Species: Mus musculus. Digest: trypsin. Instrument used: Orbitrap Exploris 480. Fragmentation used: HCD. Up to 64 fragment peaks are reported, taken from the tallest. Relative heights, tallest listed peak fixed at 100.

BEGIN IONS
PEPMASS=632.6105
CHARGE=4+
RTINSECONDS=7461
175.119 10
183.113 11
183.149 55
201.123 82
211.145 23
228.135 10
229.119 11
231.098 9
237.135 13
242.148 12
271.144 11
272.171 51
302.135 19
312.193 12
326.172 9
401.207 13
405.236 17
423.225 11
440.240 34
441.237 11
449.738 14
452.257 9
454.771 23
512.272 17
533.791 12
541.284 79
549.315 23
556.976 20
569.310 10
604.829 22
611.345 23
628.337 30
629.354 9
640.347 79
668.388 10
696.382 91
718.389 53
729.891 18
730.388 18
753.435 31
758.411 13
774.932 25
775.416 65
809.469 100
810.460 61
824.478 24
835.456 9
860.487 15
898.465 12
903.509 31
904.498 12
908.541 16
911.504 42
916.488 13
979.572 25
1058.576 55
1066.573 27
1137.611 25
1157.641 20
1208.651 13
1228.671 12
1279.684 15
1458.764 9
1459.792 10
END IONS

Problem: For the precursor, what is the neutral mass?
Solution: 2526.413 Da, which is the difference m/z − 1.00728 multiplied by 4.

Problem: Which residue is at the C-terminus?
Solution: Arginine, R.

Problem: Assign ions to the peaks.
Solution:
175.119  y_1 +R
272.171  y_2 +P
401.207  y_3 +E
628.337  y_6 +GVA
775.416  y_7 +F
903.509  y_8 +K
452.257  y_8 2+
1066.573  y_9 +Y
533.791  y_9 2+
1137.611  y_10 +A
569.310  y_10 2+
1208.651  y_11 +A
604.829  y_11 2+
1279.684  y_12 +A
640.347  y_12 2+
718.389  y_14 2+ +GV
774.932  y_15 2+ +L
810.460  y_16 2+ +A
611.345  y_18 3+ +IV
237.135  b_2 +VH
549.315  b_6
696.382  b_7 +F
809.469  b_8 +I
405.236  b_8 2+
908.541  b_9 +V
454.771  b_9 2+
979.572  b_10 +A
668.388  a_7
228.135  int. GVA

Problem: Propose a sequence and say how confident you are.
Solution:
1) VHIAGAFIVALGVAAAYKFGVAEPR (high, 99%)
Further peaks fit a co-eluting peptide: DLPITEAVFSALVTGHAR, charge 3, m/z 633.01; its peaks: b_2 229.119, b_3 326.172, y_4 440.240, y_5 541.284, y_7 753.435, y_8 824.478, y_9 911.504, y_10 1058.576, y_11 1157.641